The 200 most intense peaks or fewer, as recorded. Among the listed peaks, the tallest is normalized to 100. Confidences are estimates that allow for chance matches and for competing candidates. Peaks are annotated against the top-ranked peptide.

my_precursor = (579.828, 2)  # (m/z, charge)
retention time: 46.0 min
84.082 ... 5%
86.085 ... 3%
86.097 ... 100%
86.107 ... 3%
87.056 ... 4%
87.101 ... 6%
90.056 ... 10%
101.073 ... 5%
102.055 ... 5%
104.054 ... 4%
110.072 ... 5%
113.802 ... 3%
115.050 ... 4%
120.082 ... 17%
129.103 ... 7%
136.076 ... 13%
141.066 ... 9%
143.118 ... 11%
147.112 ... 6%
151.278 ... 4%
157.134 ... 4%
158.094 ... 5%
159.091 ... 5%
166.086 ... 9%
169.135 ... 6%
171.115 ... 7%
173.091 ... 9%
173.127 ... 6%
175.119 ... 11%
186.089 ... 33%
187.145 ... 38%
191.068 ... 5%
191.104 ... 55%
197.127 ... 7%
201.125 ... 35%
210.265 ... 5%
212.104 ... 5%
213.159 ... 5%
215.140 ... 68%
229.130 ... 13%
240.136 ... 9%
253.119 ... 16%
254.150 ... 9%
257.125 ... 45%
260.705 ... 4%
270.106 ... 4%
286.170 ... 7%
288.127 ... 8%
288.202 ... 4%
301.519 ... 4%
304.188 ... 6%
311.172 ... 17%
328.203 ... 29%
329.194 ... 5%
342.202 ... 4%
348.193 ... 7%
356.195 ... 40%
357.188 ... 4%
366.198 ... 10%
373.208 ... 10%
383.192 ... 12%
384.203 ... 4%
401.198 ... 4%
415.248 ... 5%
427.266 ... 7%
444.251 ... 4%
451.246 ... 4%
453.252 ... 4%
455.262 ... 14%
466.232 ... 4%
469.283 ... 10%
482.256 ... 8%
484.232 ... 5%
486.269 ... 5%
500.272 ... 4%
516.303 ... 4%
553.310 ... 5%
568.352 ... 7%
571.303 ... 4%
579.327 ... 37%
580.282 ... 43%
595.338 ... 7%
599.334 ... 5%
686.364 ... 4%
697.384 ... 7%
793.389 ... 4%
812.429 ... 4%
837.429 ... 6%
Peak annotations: 90.056 is y1 +A; 191.104 is y2 +T; 304.188 is y3 +L; 115.050 is b2 +GG; 186.089 is b3 +A; 257.125 is b4 +A; 356.195 is b5 +V; 455.262 is b6 +V; 568.352 is b7 +L; 697.384 is b8 +E; 173.091 is y2-H2O; 444.251 is y5-H2O; 686.364 is y7-H2O; 87.056 is a2; 158.094 is a3; 229.130 is a4; 427.266 is a6; 571.303 is precursor-NH3^2; 342.202 is int VLE; 373.208 is int GTLT; 86.097 is immonium L/I; 102.055 is immonium E; 87.101 is immonium L/I 13C
Candidates:
1. GGAAVVLEGTLTA, probability 99%
Molecular formula: C50H87N13O18
Matched intensity: 38%
Bonds covered: 10 of 12
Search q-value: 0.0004
Protein: Phenazine biosynthesis-like domain-containing protein (PBLD, P30039)
Protein positions: 276-288
Measured neutral mass: 1157.641 Da
Order taken from the database: G9-T10

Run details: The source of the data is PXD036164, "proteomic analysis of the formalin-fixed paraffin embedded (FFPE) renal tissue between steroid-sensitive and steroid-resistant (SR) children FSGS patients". The biological source of the sample is Homo sapiens. Experimental condition: material: kidney biopsy, formalin-fixed paraffin-embedded; clinical group: focal segmental glomerulosclerosis (children). The proteins were cleaved with trypsin. How were the spectra acquired? On Q Exactive HF, using HCD.